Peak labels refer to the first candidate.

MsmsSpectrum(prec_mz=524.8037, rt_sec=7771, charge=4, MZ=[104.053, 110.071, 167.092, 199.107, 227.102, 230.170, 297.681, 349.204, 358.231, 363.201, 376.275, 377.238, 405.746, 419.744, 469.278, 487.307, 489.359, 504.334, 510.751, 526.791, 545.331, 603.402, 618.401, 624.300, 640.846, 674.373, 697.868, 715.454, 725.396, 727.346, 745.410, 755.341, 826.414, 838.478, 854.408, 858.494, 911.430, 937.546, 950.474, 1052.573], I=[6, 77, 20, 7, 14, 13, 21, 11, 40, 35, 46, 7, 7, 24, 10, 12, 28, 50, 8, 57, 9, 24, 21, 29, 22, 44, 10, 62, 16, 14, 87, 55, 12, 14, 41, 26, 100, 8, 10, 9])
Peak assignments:
104.05: immonium M
110.07: immonium H
230.17: cleaved tag
297.68: b(3)²⁺
363.20: b(4)²⁺
376.28: y(1)
419.74: b(5)²⁺
469.28: b(6)²⁺
487.31: y(2)-NH3
504.33: y(2)
526.79: b(7)²⁺
603.40: y(3)
640.85: b(9)²⁺
697.87: b(10)²⁺
725.40: b(4)
838.48: b(5)
937.55: b(6)
1052.57: b(7)
Matches:
* [TMT6plex]-LHNMIVDLDNVVQK[TMT6plex] | confident, 99%
Molecular formula: C87[13C]8H160N22[15N]2O26S | Monoisotopic mass: 2095.1865 Da | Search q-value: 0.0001 | Protein's organism: Felis catus | Measured neutral mass: 2095.186 Da | Order taken from the database: L1-N3, L8-D9
Likely interfering peptide: [TMT6plex]-MIAEALPELK[TMT6plex], charge 3, m/z 524.99; its peaks: y(2) 489.36, b(3) 545.33, y(3) 618.40, b(4) 674.37, y(4) 715.45, b(5) 745.41, b(6) 858.49

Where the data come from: This one is from Felis catus. Sample conditions: material: kidney medulla. Protease for the digest: trypsin. Instrument | Orbitrap Fusion Lumos.